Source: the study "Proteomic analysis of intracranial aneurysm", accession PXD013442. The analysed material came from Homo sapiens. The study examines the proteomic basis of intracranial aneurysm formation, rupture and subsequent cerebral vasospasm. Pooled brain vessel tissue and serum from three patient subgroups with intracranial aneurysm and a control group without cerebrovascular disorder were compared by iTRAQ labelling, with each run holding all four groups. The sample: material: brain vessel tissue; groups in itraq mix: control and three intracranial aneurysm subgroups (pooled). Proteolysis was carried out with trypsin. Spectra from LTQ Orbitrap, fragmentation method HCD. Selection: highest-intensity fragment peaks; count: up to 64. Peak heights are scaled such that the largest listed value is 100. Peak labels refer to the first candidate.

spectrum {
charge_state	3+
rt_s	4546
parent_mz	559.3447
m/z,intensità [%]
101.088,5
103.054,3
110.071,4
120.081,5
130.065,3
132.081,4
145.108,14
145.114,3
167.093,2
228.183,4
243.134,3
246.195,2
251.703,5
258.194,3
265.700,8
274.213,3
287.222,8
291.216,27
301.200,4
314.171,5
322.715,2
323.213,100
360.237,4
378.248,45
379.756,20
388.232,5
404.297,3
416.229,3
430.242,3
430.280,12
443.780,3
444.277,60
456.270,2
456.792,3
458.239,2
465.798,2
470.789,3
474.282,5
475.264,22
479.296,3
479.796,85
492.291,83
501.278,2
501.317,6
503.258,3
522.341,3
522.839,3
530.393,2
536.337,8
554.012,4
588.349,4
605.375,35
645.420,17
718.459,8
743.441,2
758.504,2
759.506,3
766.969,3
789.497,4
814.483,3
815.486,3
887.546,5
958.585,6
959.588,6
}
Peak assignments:
291.216 y1+
378.248 y2+
492.291 y3+
605.375 y4+
718.459 y5+
789.497 y6+
258.194 b1+
530.393 b2+
265.700 b2++
645.420 b3+
323.213 b3++
758.504 b4+
379.756 b4++
887.546 b5+
444.277 b5++
958.585 b6+
479.796 b6++
536.337 b7++
360.237 y2-H2O+
474.282 y3-H2O+
475.264 y3-NH3+
588.349 y4-NH3+
470.789 b6-H2O++
243.134 int(LE)
314.171 int(LEA)
388.232 int(K[+144.1021]D)
501.317 int(K[+144.1021]DL)
145.108 cleaved tag
959.588 b6+ 13C
Leading candidate: [+144.1021]-LK[+144.1021]DLEALLNSK[+144.1021], firm, 99%
Modified residues: an iTRAQ 4-plex tag on the N-terminus, an iTRAQ 4-plex tag on K2 and an iTRAQ 4-plex tag on K11
Chemical formula: C67[13C]9H134N17[15N]3O21
Backbone bonds with an ion: 10 of 10
Source protein: Prelamin-A/C (LMNA, P02545)
Protein's organism: Homo sapiens
Precursor neutral mass: 1675.012 Da